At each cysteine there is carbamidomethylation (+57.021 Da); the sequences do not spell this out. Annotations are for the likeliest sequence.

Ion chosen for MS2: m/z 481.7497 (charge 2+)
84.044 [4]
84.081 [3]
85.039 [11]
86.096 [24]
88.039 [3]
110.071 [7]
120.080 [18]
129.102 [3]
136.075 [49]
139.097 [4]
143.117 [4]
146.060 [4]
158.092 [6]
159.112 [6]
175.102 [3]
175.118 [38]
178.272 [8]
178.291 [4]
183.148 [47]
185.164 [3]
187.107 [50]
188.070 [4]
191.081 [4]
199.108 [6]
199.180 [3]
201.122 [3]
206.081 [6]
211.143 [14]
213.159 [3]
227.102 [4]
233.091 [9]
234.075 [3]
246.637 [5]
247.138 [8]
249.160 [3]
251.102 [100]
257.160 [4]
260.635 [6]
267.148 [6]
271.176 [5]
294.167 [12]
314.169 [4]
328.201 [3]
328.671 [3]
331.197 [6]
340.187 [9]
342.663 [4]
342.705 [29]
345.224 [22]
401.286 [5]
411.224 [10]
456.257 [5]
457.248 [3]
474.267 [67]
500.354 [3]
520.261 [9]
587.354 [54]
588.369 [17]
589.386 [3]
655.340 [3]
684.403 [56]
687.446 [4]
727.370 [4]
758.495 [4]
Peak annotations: 175.12 [y(1)], 345.22 [y(3)], 474.27 [y(4)], 587.35 [y(5)], 684.40 [y(6)], 342.71 [y(6)(2+)], 158.09 [y(1)-17], 257.16 [y(2)-17], 328.20 [y(3)-17], 456.26 [y(4)-18], 88.04 [a(1)], 251.10 [a(2)], 183.15 [int. PL-28], 211.14 [int. PL], 314.17 [int. LEA], 340.19 [int. PLE], 411.22 [int. PLEA], 84.04 [imm E-18], 86.10 [imm L/I], 136.08 [imm Y]
Candidate: DYPLEAVR
How sure: high
Mass error: -2.1 ppm | Explained intensity: 66% | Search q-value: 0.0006 | Organism: Homo sapiens | Measured neutral mass: 961.485 Da | Termini: one end was not made by the enzyme

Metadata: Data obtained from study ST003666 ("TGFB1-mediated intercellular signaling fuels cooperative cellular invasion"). Species sampled: Homo sapiens. The study asks how leader and follower cell subpopulations, isolated from a collectively invading cancer cell population by image-guided selection (SaGA), communicate during cooperative invasion. Conditioned media from the two subpopulations were compared by label-free proteomics to define differences in their secreted proteins. Sample details: material: conditioned medium; strain: leader subpopulation. Enzyme used for proteolysis: trypsin. The mass spectrometer used was Thermo Orbitrap Fusion Lumos Tribrid, with HCD as the fragmentation method.